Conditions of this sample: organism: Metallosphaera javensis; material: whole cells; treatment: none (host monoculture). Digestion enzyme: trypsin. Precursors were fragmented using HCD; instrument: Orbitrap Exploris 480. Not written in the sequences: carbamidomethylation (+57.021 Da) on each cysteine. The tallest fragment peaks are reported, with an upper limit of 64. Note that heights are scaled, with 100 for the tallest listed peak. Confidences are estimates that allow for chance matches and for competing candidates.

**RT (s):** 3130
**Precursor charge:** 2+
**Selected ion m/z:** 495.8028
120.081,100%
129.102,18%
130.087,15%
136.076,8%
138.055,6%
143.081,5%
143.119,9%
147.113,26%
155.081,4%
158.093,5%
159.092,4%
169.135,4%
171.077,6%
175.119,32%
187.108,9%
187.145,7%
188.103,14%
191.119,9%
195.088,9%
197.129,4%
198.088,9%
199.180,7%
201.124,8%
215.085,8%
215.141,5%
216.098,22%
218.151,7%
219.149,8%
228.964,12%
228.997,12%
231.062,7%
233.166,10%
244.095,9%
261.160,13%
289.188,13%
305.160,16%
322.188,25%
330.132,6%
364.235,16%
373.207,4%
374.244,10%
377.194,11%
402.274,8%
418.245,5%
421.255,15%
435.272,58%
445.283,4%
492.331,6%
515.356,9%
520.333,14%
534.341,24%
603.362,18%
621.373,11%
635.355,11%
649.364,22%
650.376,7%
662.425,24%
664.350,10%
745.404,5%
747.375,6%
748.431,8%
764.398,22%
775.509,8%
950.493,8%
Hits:
* NTLFLIAAK: near certain
Modified residues: none | Formula: C47H79N11O12 | Theoretical neutral mass: 989.5910 Da | Backbone bonds with an ion: 7 of 8 | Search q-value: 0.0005 | Observed mass: 989.591 Da | Residues whose order the peaks leave open: N1-T2
Fragment annotation: 147.113 [y(1)]; 218.151 [y(2)]; 289.188 [y(3)]; 402.274 [y(4)]; 515.356 [y(5)]; 662.425 [y(6)]; 775.509 [y(7)]; 216.098 [b(2)]; 129.102 [y(1)-H2O]; 130.087 [y(1)-NH3]; 201.124 [y(2)-NH3]; 198.088 [b(2)-H2O]; 188.103 [a(2)]; 374.244 [internal LFL]; 445.283 [internal FLIA]; 120.081 [immonium F]
Further peaks fit a co-eluting peptide: IIHGVTVDDVIFR, charge 3, m/z 495.28; its peaks: 175.119 [y(1)]; 322.188 [y(2)]; 364.235 [b(3)]; 421.255 [b(4)]; 435.272 [y(3)]; 534.341 [y(4)]; 621.373 [b(6)]; 649.364 [y(5)]; 764.398 [y(6)]; 950.493 [b(9)]